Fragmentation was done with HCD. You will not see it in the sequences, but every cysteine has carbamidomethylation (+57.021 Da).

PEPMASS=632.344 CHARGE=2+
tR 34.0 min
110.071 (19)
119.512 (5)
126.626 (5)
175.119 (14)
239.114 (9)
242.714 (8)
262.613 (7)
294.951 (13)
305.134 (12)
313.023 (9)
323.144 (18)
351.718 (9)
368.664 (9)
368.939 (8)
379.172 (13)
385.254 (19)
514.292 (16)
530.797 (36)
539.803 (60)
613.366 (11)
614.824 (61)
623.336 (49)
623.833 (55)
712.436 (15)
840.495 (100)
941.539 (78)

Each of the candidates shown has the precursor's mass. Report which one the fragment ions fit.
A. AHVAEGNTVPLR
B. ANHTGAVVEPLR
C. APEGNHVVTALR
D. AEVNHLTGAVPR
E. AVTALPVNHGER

It is B, ANHTGAVVEPLR. Tally of matched b and y ions: 2 for A, 9 for B, 1 for C, 1 for D and 1 for E.

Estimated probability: 99%
Matched peaks:
- 110.071: imm(H)
- 175.119: y1
- 239.114: internal-HT
- 305.134: b3-18
- 323.144: b3
- 385.254: y3
- 514.292: y4
- 530.797: y10-18^2
- 539.803: y10^2
- 613.366: y5
- 623.336: precursor-18^2
- 623.833: precursor-17^2
- 712.436: y6
- 840.495: y8
- 941.539: y9